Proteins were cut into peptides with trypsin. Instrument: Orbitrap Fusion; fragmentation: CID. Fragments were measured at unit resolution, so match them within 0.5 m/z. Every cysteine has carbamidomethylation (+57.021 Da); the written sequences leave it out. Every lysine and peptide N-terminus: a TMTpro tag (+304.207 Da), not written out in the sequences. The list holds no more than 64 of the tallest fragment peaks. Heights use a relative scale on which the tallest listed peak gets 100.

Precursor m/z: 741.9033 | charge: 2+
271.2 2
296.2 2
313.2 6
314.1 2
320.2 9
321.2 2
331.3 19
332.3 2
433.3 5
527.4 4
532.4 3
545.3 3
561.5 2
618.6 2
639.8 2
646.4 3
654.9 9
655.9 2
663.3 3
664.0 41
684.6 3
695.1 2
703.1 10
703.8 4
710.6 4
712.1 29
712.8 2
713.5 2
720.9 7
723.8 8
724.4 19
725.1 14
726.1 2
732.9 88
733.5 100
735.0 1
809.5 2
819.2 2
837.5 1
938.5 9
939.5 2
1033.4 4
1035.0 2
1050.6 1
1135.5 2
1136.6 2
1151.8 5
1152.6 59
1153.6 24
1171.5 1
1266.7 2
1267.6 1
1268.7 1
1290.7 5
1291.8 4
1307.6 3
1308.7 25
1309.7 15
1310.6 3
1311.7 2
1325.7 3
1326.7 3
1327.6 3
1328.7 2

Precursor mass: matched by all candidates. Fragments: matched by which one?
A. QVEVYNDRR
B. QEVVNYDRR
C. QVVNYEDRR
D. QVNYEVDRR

(D)
Matched b and y ion counts: 8 for A, 7 for B, 7 for C and 12 for D.

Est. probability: 99%
Peak labels: 313.2: y2-H2O | 331.3: y2 | 433.3: b1 | 527.4: y4-H2O | 532.4: b2 | 545.3: y4 | 646.4: b3 | 654.9: b8 2+ | 732.9: parent-H2O 2+ | 809.5: b4 | 938.5: b5 | 939.5: b5 iso1 | 1152.6: b7 | 1153.6: b7 iso1 | 1290.7: b8-H2O | 1291.8: b8-H2O iso1 | 1308.7: b8 | 1309.7: b8 iso1